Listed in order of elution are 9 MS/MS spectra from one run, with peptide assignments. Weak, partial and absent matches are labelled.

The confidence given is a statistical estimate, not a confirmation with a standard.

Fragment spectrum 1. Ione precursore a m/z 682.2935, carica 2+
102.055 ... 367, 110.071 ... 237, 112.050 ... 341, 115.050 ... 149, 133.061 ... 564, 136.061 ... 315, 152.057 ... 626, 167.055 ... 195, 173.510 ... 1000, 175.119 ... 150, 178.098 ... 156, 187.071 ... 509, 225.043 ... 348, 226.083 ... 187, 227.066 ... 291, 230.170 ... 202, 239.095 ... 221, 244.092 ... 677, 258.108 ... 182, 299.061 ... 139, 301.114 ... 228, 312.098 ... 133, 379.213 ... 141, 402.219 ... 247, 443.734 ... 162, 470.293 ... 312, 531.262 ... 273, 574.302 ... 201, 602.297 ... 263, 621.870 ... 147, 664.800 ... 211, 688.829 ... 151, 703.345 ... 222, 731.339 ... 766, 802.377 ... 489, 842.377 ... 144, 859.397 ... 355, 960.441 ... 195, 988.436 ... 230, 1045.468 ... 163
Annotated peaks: b5 at 731.339, y2-H2O at 244.092, y1 at 133.061, b6 at 802.377, Imm-E at 102.055, b7 at 859.397, b3 at 531.262, b4 at 602.297, b2 at 402.219, b8 at 988.436, y3-H2O at 301.114, a5 at 703.345, tag ion at 230.170, a4 at 574.302, a8 at 960.441, int(EAG) at 258.108, b9 at 1045.468, y1-H2O at 115.050
Matches: {"(tmt)-GDEAEAGEGGEN": "firm, 99%"}
Chemical formula: C50[13C]4H83N14[15N]O26 | Mass error: -1.0 ppm | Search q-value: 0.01 | Taxon: Homo sapiens | Order taken from the database: G1-D2, G10-E11

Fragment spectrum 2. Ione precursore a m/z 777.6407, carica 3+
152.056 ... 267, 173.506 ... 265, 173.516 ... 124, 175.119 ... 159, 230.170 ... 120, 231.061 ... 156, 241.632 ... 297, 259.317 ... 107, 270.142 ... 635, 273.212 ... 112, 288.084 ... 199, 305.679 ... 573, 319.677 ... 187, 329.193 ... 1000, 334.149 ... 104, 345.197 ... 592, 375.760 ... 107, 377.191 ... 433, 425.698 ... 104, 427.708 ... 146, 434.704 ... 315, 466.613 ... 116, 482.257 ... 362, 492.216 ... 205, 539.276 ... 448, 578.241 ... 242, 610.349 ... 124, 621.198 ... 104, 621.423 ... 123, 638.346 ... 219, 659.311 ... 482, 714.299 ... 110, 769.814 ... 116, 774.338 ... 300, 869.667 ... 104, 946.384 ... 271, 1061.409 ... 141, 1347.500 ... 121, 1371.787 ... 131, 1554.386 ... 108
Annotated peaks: y3 at 329.193, b3^2 at 270.142, b1 at 345.197, y7 at 659.311, b3 at 539.276, b5^2 at 377.191, b2 at 482.257, b6^2 at 434.704, y8 at 774.338, b2^2 at 241.632, y10 at 946.384, b9^2 at 578.241, b4 at 638.346, b7^2 at 492.216, int(DDG) at 288.084, b4^2 at 319.677, y1 at 175.119, int(DD) at 231.061, y11 at 1061.409, a4 at 610.349, tag ion at 230.170, b6-H2O^2 at 425.698
Matches: {"(tmt)-N(deam)HGVDDDGDDDGDDGGTDGPR": "firm, 99%"}
Chemical formula: C86[13C]4H132N27[15N]O45 | Mass error: -0.1 ppm | Taxon: Homo sapiens | Order taken from the database: G8-D9, G12-D13, G15-D18, G19-P20

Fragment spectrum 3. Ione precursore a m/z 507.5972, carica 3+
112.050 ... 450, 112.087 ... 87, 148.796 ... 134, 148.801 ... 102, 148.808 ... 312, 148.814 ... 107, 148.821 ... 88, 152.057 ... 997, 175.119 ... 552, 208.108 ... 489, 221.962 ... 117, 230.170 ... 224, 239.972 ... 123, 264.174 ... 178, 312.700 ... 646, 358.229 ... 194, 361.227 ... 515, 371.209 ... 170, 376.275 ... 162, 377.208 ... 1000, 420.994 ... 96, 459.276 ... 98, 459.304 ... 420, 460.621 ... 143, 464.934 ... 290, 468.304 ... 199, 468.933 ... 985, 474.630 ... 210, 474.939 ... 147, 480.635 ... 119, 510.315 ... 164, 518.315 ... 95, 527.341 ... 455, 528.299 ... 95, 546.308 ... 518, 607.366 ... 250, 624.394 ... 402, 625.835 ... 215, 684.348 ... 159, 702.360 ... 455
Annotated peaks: y5^2 at 312.700, y1 at 175.119, b3 at 546.308, y6^2 at 361.227, y4 at 527.341, b5-H3PO4 at 702.360, y5 at 624.394, y5-NH3 at 607.366, tag ion at 230.170, b1 at 358.229, y4^2 at 264.174, y4-NH3 at 510.315, precursor-H3PO4^3 at 474.939, b2 at 459.276, b3-H2O at 528.299, a3 at 518.315, Imm-R-NH3 at 112.087
Matches: {"(tmt)-QTSSS(ph)PPPVRR": "good, 85%", "(tmt)-QTSS(ph)SPPPVRR": "speculative, 10%"}
Chemical formula: C58[13C]4H107N19[15N]O22P | Mass error: -0.9 ppm | Taxon: Homo sapiens | Order taken from the database: S4-S5, P8-R10

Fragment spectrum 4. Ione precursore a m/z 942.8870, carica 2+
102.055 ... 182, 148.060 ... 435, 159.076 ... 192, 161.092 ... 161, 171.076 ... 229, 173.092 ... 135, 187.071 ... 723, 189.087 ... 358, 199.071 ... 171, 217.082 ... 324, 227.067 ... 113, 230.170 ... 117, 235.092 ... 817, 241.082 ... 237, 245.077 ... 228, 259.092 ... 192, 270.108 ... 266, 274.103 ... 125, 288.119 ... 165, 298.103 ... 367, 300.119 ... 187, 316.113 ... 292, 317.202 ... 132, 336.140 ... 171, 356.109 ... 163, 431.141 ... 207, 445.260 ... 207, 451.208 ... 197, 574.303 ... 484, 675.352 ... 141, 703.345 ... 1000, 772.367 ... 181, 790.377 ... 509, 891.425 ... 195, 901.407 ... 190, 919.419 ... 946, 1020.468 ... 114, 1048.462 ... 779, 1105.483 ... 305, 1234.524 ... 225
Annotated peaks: b4 at 703.345, b6 at 919.419, y2 at 235.092, b7 at 1048.462, int(EG) at 187.071, b5 at 790.377, b3 at 574.303, y1 at 148.060, int(EEG-H2O) at 298.103, int(TS) at 189.087, y2-H2O at 217.082, b8 at 1105.483, int(EEG) at 316.113, int(DAT-H2O) at 270.108, int(EE-H2O) at 241.082, int(TS-H2O) at 171.076, int(ED) at 245.077, b9 at 1234.524, int(GEED) at 431.141, b2 at 445.260, a6 at 891.425, int(EG-CO) at 159.076, int(EE) at 259.092, b6-H2O at 901.407, Imm-E at 102.055, b5-H2O at 772.367, y3 at 336.140, int(DAT) at 288.119, int(TS-CO) at 161.092, a4 at 675.352, int(AT) at 173.092, b1 at 317.202, tag ion at 230.170, a7 at 1020.468, int(ED-H2O) at 227.067
Matches: {"(tmt)-SQEESEEGEEDATSE": "firm, 99%"}
Chemical formula: C70[13C]4H114N17[15N]O39 | Mass error: -0.0 ppm | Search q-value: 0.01 | Taxon: Homo sapiens | Order taken from the database: E10-A12

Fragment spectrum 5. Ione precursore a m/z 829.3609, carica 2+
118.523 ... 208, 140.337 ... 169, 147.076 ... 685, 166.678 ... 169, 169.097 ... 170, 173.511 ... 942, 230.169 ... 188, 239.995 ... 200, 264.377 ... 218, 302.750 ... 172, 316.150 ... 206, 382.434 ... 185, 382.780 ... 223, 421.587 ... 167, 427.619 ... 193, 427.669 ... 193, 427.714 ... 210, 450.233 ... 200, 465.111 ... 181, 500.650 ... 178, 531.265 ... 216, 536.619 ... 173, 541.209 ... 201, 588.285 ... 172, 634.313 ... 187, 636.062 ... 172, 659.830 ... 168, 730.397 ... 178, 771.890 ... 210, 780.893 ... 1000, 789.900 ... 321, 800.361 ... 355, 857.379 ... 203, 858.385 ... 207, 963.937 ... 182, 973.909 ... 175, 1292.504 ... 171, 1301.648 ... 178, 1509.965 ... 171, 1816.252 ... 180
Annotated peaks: y1 at 147.076, b6 at 800.361, b3 at 531.265, b7 M+1 at 858.385, b7 at 857.379, tag ion at 230.169, b4 at 588.285
Matches: {"(tmt)-EGDGPDGPADDGAGAQ": "good, 90%"}
Chemical formula: C63[13C]4H101N18[15N]O30 | Mass error: +0.4 ppm | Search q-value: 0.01 | Taxon: Homo sapiens | Order taken from the database: E1-D3, P5-D6, P8-A15

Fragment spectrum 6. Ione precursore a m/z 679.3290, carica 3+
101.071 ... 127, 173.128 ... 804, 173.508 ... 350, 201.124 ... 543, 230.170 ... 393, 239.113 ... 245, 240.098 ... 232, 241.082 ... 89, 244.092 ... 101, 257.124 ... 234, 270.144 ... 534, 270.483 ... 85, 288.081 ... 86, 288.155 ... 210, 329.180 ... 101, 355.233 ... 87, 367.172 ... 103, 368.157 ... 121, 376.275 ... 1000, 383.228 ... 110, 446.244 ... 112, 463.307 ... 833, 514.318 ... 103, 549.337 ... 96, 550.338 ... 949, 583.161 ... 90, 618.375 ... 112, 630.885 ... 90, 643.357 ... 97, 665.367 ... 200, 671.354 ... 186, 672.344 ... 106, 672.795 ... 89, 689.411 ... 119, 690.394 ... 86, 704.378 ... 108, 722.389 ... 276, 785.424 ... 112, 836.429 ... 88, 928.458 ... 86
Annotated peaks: y1 at 376.275, y3 at 550.338, y2 at 463.307, a2 at 173.128, b2 at 201.124, b3-H2O at 270.144, tag ion at 230.170, y5 at 722.389, int(QQ) at 257.124, b3 at 288.155, y4 at 665.367, Imm-Q at 101.071, b4-H2O at 383.228, y5-H2O at 704.378, int(QD) at 244.092, int(SLQ) at 329.180, y6 at 836.429, int(DGD) at 288.081
Matches: {"SLSLQQQQDGDNGDSSK(tmt)": "firm, 99%"}
Chemical formula: C78[13C]4H135N24[15N]O35 | Mass error: -0.3 ppm | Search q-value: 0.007 | Taxon: Homo sapiens | Order taken from the database: S1-L2, L4-D11

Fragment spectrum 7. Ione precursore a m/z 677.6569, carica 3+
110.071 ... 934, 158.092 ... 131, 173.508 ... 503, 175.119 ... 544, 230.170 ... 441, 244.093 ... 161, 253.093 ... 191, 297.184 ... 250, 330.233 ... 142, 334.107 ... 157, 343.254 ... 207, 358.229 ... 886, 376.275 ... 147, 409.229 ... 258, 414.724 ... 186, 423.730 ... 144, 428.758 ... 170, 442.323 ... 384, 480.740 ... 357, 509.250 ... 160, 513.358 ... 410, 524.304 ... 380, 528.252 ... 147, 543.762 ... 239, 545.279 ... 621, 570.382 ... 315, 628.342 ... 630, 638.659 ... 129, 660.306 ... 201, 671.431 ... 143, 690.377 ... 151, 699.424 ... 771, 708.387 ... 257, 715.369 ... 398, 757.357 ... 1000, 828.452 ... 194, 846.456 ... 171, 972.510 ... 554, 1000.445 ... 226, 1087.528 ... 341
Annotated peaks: Imm-H at 110.071, b1 at 358.229, y5 at 628.342, y9 at 972.510, y1 at 175.119, tag ion at 230.170, y6 at 715.369, b3-H3PO4 at 524.304, b7-H3PO4^2 at 480.740, y10 at 1087.528, b5-H3PO4 at 708.387, y7 at 828.452, int(HD) at 253.093, y7^2 at 414.724, int(QD) at 244.093, b8-H3PO4^2 at 509.250, a1 at 330.233, y1-NH3 at 158.092
Matches: {"(tmt)-QPS(ph)PSHDGSLSPLQDR isolated at M+1": "good, 95%"}
Chemical formula: C79[13C]4H134N24[15N]O32P | Taxon: Homo sapiens | Order taken from the database: P2-H6, G8-S9, P12-D15
Likely co-fragmented peptide: (tmt)-LVAGEM(ox)GQNEPDQGGQR, charge 3, m/z 677.66; its peaks: b2 at 442.323, b3 at 513.358, y5 at 545.279, b4 at 570.382, y6 at 660.306, b5 at 699.424, y7 at 757.357, b6 at 846.456, y9 at 1000.445

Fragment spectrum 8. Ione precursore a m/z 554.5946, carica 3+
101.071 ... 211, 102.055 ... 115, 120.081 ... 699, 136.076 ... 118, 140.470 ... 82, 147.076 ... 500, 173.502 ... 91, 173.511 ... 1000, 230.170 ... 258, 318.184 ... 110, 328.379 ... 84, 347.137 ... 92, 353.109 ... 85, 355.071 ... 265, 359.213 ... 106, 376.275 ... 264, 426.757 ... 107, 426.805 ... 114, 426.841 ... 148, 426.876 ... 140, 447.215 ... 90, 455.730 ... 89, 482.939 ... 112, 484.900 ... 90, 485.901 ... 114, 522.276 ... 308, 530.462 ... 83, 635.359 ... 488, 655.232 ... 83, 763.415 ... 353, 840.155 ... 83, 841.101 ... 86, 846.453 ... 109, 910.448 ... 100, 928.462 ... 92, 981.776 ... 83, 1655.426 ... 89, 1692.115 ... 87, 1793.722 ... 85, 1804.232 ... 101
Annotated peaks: Imm-F at 120.081, y1 at 147.076, b3 at 635.359, b4 at 763.415, b2 at 522.276, tag ion at 230.170, Imm-Q at 101.071, Imm-Y at 136.076, Imm-E at 102.055, b5-CH4SO at 846.453, b1 at 359.213, b5 at 910.448, int(QM(ox)A) at 347.137
Matches: {"(tmt)-EYLQM(ox)AQN(deam)GSFQ": "good, 85%", "another sequence or form": "speculative, 15%"}
Chemical formula: C69[13C]4H109N16[15N]O25S | Mass error: +0.8 ppm | Taxon: Homo sapiens | Order taken from the database: A6-F11

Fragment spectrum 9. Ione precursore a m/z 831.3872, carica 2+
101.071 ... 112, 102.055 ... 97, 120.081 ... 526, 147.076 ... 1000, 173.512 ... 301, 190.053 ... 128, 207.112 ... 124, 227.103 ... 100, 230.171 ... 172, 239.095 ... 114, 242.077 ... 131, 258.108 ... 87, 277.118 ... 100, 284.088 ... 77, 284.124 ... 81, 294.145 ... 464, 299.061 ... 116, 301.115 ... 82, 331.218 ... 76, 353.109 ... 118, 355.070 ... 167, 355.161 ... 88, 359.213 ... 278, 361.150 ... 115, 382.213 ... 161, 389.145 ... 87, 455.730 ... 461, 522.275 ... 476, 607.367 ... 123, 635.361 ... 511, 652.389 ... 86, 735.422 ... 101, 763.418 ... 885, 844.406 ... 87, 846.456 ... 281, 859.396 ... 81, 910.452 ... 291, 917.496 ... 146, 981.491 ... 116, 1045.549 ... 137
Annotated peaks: y1 at 147.076, b4 at 763.418, Imm-F at 120.081, b3 at 635.361, b2 at 522.275, y2 at 294.145, b5 at 910.452, b5-CH4SO at 846.456, b1 at 359.213, tag ion at 230.171, b6-CH4SO at 917.496, b7-CH4SO at 1045.549, a3 at 607.367, b6 at 981.491, Imm-Q at 101.071, a4 at 735.422, y2-NH3 at 277.118, Imm-E at 102.055, int(QN(deam)G) at 301.115, a1 at 331.218
Matches: {"(tmt)-EYLQM(ox)AQN(deam)GSFQ": "fair, 75%", "(tmt)-EYLQM(ox)AQ(deam)NGSFQ": "speculative, 15%"}
Taxon: Homo sapiens

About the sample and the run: Species sampled: Homo sapiens. The sample: material: pituitary tumour tissue; clinical group: non-functioning pituitary tumour; extract: TiO2 phosphopeptide enrichment; tmt channels: non-invasive/non-recurrent (126), invasive (127, 129), recurrent (130); fraction: bRPLC fraction 4. The digestion used trypsin. The instrument in this experiment was LTQ Orbitrap; ions were fragmented by HCD.